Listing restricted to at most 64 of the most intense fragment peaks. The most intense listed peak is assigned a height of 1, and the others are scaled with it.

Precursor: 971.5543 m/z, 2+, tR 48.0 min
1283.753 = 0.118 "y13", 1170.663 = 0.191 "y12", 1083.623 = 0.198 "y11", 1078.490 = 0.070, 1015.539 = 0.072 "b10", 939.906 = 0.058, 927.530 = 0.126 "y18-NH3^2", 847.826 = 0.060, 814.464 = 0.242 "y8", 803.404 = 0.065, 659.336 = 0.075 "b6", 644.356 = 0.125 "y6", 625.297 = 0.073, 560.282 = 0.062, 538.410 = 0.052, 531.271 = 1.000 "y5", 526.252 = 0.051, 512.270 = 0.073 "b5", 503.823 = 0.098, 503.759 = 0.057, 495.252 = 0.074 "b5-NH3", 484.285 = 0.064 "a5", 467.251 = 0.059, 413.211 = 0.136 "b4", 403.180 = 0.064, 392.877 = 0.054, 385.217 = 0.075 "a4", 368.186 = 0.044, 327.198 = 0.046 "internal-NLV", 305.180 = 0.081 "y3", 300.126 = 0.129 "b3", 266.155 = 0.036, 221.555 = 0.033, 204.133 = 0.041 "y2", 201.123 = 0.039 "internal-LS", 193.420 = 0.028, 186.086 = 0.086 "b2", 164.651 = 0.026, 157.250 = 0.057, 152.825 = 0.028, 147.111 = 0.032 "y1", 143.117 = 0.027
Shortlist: {"ANNLVFLSGVLGLIPETGK": "high, 99%"}
Mods: none | Chemical formula: C89H148N22O26 | Precursor mass error: +0.3 ppm | Intensity explained: 73% | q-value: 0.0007 | Source protein: Reactive Intermediate Deaminase A, chloroplastic (RIDA, Q94JQ4) | Protein positions: 85-103

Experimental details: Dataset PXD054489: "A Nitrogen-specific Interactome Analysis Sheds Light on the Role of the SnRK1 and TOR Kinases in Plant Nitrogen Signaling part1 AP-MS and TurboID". This sample is of Arabidopsis thaliana origin. The peptides result from digestion with trypsin. Which instrument? Q Exactive.